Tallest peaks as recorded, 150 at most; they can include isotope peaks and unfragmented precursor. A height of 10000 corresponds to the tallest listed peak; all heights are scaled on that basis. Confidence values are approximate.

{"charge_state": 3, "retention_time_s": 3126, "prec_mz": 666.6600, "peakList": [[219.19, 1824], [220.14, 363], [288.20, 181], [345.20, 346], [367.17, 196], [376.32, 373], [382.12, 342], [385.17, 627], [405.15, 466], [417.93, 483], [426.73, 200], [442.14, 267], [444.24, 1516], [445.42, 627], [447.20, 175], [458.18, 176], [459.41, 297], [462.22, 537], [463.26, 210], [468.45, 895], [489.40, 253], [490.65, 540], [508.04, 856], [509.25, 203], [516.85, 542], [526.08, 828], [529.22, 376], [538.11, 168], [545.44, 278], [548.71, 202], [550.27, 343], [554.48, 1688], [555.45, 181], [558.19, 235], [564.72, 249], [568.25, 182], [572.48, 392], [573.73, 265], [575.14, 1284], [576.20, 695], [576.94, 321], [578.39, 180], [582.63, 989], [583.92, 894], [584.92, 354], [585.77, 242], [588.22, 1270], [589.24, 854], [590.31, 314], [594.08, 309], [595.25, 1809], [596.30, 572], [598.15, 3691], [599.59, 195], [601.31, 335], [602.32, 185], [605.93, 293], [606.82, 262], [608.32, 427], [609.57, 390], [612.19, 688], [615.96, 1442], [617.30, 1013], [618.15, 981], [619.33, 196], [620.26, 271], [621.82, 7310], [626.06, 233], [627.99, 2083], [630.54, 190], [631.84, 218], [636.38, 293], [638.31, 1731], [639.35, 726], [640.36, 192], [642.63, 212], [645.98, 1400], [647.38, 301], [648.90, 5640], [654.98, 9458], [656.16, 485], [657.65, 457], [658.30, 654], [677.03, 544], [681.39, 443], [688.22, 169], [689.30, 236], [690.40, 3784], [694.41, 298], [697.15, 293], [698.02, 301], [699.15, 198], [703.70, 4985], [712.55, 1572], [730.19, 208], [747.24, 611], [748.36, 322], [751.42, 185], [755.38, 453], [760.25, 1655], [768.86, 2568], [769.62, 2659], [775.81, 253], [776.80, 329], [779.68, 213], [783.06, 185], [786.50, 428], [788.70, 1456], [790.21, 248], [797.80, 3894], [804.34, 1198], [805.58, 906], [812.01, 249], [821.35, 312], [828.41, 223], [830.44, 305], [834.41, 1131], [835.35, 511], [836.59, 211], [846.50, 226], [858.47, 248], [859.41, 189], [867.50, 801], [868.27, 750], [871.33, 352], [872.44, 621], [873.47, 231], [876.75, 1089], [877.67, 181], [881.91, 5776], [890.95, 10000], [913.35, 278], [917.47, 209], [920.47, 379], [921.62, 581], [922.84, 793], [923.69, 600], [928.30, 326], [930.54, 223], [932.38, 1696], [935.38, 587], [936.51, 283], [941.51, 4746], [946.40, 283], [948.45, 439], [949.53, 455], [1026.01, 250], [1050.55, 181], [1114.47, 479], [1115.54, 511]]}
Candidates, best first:
- [TMT6plex]-YDSAPATDGSGTALGWTV (highly likely, 90%)
Elemental formula: C85[13C]4H133N20[15N]O31 | Error: +0.0 ppm | Explained intensity: 23% | Backbone bonds with an ion: 12 of 17 | Protein: Streptavidin (P22629) | Location: 84-101 | Organism: Streptomyces avidinii | Termini: one end was not made by the enzyme
Peak labels: 219.19 y2, 405.15 y3, 462.22 y4, 575.14 y5, 747.24 y7, 804.34 y8, 948.45 y10, 508.04 b2, 595.25 b3, 834.41 b6, 935.38 b7, 554.48 b9(2+), 598.15 b10(2+), 712.55 b13(2+), 768.86 b14(2+), 797.80 b15(2+), 444.24 y4-18, 617.30 b11-18(2+), 638.31 a4, 445.42 y4-18 iso1, 463.26 y4 iso1, 596.30 b3 iso1, 748.36 y7 iso1, 835.35 b6 iso1, 936.51 b7 iso1

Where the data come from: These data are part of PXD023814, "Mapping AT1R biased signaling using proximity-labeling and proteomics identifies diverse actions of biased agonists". In terms of species, the sample is from Homo sapiens. Conditions of this sample: material: cells (streptavidin-enriched proximity-labeled proteins); genotype: doxycycline-inducible AT1R-APEX overexpression; extract: biotin-streptavidin enrichment; method: TMT multiplexed labeling, Orbitrap. The peptides come from proteins digested with trypsin. The spectra were recorded with CID fragmentation. Low-resolution MS/MS; allow 0.5 m/z on fragment masses.